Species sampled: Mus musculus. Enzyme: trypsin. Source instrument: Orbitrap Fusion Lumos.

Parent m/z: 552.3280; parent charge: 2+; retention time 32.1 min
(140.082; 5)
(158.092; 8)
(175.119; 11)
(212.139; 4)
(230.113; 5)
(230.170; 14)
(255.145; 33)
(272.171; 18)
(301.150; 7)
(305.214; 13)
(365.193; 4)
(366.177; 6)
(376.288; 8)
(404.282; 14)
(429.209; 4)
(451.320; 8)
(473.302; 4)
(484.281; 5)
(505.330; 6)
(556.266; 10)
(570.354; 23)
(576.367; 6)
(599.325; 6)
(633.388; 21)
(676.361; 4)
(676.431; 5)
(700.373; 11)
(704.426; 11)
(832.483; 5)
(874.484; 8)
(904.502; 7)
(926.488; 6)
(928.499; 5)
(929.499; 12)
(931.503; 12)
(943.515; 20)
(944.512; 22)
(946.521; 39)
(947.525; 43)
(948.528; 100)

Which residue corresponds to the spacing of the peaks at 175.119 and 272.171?
The gap amounts to 97.052; the matching residue is proline (P) at residue mass 97.053.

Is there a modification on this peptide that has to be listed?
Yes. Modification entry: a TMTpro tag on the N-terminus.

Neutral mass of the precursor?
It comes to 1102.641 Da, via (m/z − 1.00728) × 2.

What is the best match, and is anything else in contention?
[+304.2071]-VTAGAQPR
Estimated probability: 99%

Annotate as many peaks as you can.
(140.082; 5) ?
(158.092; 8) y1-NH3
(175.119; 11) y1
(212.139; 4) ?
(230.113; 5) int TAG
(230.170; 14) ?
(255.145; 33) y2-NH3
(272.171; 18) y2
(301.150; 7) int TAGA
(305.214; 13) whole tag
(365.193; 4) ?
(366.177; 6) ?
(376.288; 8) a1
(404.282; 14) b1
(429.209; 4) ?
(451.320; 8) ?
(473.302; 4) ?
(484.281; 5) ?
(505.330; 6) b2
(556.266; 10) ?
(570.354; 23) ?
(576.367; 6) b3
(599.325; 6) y6
(633.388; 21) b4
(676.361; 4) ?
(676.431; 5) a5
(700.373; 11) y7
(704.426; 11) b5
(832.483; 5) b6
(874.484; 8) ?
(904.502; 7) ?
(926.488; 6) ?
(928.499; 5) ?
(929.499; 12) ?
(931.503; 12) ?
(943.515; 20) ?
(944.512; 22) ?
(946.521; 39) ?
(947.525; 43) ?
(948.528; 100) ?

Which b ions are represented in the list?
b1, b2, b3, b4, b5 and b6.

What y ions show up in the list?
y1, y2, y6 and y7.

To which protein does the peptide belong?
Ubiquitin thioesterase otulin (Otulin, Q3UCV8), residues 35 to 42.